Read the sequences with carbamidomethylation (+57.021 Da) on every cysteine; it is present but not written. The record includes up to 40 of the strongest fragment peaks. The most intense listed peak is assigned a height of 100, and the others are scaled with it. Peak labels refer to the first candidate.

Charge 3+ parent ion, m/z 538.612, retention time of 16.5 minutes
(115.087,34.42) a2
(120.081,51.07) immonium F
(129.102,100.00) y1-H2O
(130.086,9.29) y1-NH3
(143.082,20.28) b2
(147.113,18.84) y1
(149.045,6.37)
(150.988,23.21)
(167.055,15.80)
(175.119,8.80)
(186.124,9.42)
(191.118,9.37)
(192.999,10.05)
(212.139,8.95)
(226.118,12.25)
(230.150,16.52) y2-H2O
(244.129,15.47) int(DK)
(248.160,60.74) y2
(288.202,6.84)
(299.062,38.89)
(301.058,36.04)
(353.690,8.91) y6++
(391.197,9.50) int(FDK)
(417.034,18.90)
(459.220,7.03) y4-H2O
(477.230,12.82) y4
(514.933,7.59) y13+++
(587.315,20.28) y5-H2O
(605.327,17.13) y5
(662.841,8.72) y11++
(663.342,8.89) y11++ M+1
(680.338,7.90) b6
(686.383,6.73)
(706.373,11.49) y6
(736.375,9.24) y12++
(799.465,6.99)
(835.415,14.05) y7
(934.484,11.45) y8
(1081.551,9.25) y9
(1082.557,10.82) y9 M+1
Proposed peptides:
1) AAFDKFVETKNDTK (very strong)
Modifications: none
Theoretical neutral mass: 1612.8097 Da
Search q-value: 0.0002
Protein: Pyruvate:ferredoxin oxidoreductase (nifJ, C7GD83)
Protein's organism: Roseburia intestinalis
Neutral mass: 1612.814 Da

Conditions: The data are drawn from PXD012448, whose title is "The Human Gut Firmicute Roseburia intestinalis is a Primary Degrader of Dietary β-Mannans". The sample is from Roseburia intestinalis L1-82. Sample conditions: strain: L1-82; genome: PRJNA30005; medium: YCFA with 0.5% acetylated galactoglucomannan; time: mid-exponential phase. The protease used was trypsin. Run on Q Exactive, fragmented with HCD.